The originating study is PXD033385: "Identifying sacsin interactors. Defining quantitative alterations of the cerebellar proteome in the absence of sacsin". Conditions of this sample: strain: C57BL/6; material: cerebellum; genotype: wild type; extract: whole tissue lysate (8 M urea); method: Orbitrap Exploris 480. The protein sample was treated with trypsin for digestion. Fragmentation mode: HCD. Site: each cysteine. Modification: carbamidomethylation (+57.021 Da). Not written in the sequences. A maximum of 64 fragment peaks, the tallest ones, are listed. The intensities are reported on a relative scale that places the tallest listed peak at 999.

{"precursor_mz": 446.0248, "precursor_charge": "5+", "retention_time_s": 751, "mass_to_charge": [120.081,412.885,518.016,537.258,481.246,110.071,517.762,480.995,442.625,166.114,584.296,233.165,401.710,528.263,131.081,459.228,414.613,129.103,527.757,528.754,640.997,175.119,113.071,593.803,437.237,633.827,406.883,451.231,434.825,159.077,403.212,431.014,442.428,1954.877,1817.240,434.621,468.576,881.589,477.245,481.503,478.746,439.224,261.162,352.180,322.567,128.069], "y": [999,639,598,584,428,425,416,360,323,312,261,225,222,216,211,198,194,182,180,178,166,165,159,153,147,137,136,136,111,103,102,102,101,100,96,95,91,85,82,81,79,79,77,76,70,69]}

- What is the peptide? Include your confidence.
  GTFSHRHHVLHDQEVDRR (secure)

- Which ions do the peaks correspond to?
  175.119	y1
166.114	y2^2
401.710	y6^2
459.228	y7^2
527.757	y8^2
584.296	y9^2
633.827	y10^2
468.576	y11^3
640.997	y15^3
434.621	y17^5
159.077	b2
131.081	a2
442.428	precursor-H2O^5
442.625	precursor-NH3^5
110.071	imm(H)
120.081	imm(F)
434.825	y17^5 isotope
528.263	y8^2 isotope